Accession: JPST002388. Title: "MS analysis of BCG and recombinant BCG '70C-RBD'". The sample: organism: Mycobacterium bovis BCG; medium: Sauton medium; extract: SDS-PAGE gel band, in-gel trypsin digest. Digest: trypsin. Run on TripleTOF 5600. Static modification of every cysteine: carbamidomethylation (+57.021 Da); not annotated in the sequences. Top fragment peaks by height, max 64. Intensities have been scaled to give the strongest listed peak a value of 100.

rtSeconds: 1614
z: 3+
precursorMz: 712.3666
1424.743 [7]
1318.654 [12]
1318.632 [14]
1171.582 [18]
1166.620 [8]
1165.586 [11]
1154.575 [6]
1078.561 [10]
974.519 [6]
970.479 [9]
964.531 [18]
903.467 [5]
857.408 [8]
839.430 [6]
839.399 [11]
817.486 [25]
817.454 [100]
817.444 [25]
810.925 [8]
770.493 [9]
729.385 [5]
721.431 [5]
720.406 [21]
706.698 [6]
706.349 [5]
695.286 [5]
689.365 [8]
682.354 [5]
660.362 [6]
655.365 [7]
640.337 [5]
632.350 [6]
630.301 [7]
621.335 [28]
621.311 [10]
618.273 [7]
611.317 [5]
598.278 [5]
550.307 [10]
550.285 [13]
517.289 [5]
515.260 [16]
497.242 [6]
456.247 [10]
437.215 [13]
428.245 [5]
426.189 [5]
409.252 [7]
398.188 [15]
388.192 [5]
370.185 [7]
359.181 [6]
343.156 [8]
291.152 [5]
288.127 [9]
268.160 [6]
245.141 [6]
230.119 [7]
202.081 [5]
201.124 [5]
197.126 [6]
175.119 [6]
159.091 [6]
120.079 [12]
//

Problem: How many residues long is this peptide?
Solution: The peptide has 20 residues.

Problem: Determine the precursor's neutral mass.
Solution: The m/z less the proton mass (1.00728), all multiplied by 3, is 2134.078 Da.

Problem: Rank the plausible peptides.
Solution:
* GATWVDGGLLSNFPVALFDR, probability 0.99

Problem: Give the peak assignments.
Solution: imm F (120.08); imm W (159.09); y_1+ (175.12); int(PV) (197.13); int(LS) (201.12); int(SN) (202.08); b_3+ (230.12); int(DGGL) (343.16); b_4-H2O+ (398.19); int(LLSN) (428.25); y_3+ (437.22); b_5-H2O+ (497.24); b_5+ (515.26); y_4+ (550.31); y_5+ (621.34); b_6+ (630.30); p-H2O+++ (706.35); p-NH3+++ (706.70); y_6+ (720.41); y_15++ (810.93); y_7+ (817.45); b_9-H2O+ (839.40); b_9+ (857.41); y_8+ (964.53); b_10+ (970.48); y_9+ (1078.56); b_12-NH3+ (1154.58); y_10+ (1165.59); b_12+ (1171.58); b_13+ (1318.63)